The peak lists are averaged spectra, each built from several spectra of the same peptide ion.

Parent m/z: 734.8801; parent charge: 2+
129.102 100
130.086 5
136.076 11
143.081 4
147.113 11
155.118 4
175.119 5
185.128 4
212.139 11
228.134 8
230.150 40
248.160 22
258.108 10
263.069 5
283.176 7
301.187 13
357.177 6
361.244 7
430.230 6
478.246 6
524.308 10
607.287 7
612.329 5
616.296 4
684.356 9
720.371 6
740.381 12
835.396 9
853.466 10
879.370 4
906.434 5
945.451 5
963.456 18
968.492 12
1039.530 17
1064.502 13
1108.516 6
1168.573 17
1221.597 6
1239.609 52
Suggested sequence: TKAEADISEYITK (very strong)
Formula: C64H105N15O24
Cleavages seen: 11 of 12
Protein: Protein GnsB (gnsB, P77695)
Position in protein: 8-20
Protein's organism: Escherichia coli
Annotated peaks:
129.102 100 y1-H2O
130.086 5 y1-NH3
136.076 11 immonium Y
143.081 4 unassigned
147.113 11 y1
155.118 4 unassigned
175.119 5 unassigned
185.128 4 unassigned
212.139 11 b2-H2O
228.134 8 unassigned
230.150 40 b2
248.160 22 y2
258.108 10 unassigned
263.069 5 unassigned
283.176 7 b3-H2O
301.187 13 b3
357.177 6 unassigned
361.244 7 y3
430.230 6 b4
478.246 6 unassigned
524.308 10 y4
607.287 7 unassigned
612.329 5 unassigned
616.296 4 b6
684.356 9 y12++
720.371 6 unassigned
740.381 12 y6
835.396 9 unassigned
853.466 10 y7
879.370 4 unassigned
906.434 5 unassigned
945.451 5 b9
963.456 18 unassigned
968.492 12 y8
1039.530 17 y9
1064.502 13 unassigned
1108.516 6 b10
1168.573 17 y10
1221.597 6 b11
1239.609 52 y11

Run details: The sample was prepared from Escherichia coli. Note that fragmentation was by HCD.